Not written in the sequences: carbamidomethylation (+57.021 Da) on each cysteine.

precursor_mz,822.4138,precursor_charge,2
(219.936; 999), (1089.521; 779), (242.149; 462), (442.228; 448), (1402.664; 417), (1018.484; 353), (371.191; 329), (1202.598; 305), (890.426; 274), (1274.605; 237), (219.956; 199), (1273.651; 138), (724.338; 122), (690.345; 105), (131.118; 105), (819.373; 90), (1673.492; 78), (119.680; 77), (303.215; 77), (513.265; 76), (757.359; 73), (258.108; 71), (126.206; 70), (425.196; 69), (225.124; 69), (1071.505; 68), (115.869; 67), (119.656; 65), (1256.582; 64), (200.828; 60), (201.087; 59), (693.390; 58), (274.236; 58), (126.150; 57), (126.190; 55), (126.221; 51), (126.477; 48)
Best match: IQEAIAQAEEEERK
Conf.: 99%
Elemental formula: C68H114N20O27 | Monoisotopic mass: 1642.8162 Da | Bonds covered: 9 of 13 | Protein: Hsp90 co-chaperone Cdc37 (Cdc37, Q24276) | Observed mass: 1642.813 Da
Fragment matches:
(219.936; 999) unassigned, (1089.521; 779) y9, (242.149; 462) b2, (442.228; 448) b4, (1402.664; 417) y12, (1018.484; 353) y8, (371.191; 329) b3, (1202.598; 305) y10, (890.426; 274) y7, (1274.605; 237) unassigned, (219.956; 199) unassigned, (1273.651; 138) y11, (724.338; 122) unassigned, (690.345; 105) y5, (131.118; 105) unassigned, (819.373; 90) y6, (1673.492; 78) unassigned, (119.680; 77) unassigned, (303.215; 77) y2, (513.265; 76) unassigned, (757.359; 73) y13-17^2, (258.108; 71) int QE, (126.206; 70) unassigned, (425.196; 69) b4-17, (225.124; 69) b2-17, (1071.505; 68) y9-18, (115.869; 67) unassigned, (119.656; 65) unassigned, (1256.582; 64) unassigned, (200.828; 60) unassigned, (201.087; 59) int EA, (693.390; 58) unassigned, (274.236; 58) unassigned, (126.150; 57) unassigned, (126.190; 55) unassigned, (126.221; 51) unassigned, (126.477; 48) unassigned

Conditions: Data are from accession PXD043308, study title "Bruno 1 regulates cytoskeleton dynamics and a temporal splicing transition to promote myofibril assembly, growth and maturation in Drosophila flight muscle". The sample was sourced from Drosophila melanogaster. Conditions of this sample: material: flight muscle. enzyme=trypsin. MS/MS on Q Exactive HF, fragmentation by HCD.